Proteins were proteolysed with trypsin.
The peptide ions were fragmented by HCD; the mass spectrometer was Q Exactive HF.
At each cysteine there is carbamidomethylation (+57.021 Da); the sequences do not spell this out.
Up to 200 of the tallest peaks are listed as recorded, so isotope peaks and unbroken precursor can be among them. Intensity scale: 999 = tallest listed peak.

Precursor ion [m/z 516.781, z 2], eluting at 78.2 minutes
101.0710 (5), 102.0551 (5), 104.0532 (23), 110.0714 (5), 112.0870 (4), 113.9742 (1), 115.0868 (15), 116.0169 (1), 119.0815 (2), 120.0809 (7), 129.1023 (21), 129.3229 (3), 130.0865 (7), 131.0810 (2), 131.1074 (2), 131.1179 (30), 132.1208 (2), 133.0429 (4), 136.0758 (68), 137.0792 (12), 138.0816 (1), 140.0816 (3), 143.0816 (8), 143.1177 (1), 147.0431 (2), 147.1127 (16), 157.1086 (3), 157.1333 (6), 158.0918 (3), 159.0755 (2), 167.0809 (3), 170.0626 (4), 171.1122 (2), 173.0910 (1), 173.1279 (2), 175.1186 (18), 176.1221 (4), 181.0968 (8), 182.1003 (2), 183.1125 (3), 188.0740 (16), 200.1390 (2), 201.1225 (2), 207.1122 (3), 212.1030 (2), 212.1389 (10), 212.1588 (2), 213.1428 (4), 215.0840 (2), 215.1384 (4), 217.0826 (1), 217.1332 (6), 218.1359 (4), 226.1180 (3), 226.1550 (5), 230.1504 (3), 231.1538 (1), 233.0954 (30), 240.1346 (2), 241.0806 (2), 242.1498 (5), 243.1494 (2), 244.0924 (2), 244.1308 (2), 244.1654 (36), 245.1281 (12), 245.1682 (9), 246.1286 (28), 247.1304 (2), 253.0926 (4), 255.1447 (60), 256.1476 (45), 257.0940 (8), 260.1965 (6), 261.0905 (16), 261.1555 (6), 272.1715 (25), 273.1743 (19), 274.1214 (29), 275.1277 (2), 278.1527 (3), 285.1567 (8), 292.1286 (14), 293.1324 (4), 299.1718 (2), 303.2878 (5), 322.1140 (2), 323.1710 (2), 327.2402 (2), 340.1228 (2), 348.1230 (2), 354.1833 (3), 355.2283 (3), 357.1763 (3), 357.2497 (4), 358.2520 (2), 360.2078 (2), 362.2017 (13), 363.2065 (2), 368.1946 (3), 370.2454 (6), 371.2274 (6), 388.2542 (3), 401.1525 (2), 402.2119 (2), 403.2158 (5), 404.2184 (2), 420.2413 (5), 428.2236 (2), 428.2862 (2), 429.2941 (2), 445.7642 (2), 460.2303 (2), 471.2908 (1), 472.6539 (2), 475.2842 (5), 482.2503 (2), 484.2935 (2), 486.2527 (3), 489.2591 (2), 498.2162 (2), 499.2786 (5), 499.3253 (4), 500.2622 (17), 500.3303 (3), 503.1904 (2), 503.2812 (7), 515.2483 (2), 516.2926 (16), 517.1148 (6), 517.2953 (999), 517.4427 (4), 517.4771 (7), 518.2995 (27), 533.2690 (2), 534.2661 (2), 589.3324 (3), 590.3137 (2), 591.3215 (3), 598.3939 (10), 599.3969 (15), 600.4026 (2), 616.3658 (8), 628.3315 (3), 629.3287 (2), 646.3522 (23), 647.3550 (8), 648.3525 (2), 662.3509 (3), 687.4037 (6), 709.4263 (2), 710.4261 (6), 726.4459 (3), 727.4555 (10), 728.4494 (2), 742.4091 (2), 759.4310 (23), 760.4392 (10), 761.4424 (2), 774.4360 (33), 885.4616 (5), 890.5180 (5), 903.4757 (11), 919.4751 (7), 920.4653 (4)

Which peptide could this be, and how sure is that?
LCIGNITNK
Probability correct: 99%
Could also be: none found

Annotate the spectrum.
* 147.1127 = y1
* 261.1555 = y2
* 362.2017 = y3
* 475.2842 = y4
* 589.3324 = y5
* 646.3522 = y6
* 759.4310 = y7
* 919.4751 = y8
* 460.2303 = y8++
* 274.1214 = b2
* 129.1023 = y1-H2O
* 130.0865 = y1-NH3
* 244.1308 = y2-NH3
* 628.3315 = y6-H2O
* 742.4091 = y7-NH3
* 246.1286 = a2
* 133.0429 = immonium C(cam)
* 247.1304 = a2 13C
* 275.1277 = b2 13C
* 363.2065 = y3 13C
* 647.3550 = y6 13C
* 648.3525 = y6 13C2
* 760.4392 = y7 13C
* 761.4424 = y7 13C2
Likely co-fragmented peptide: MESALDQLK [z=2] - y2 260.1965, b2 261.0905, b3 348.1230, y3 388.2542, y4 503.2812, y5 616.3658, y6 687.4037, y7 774.4360, y8 903.4757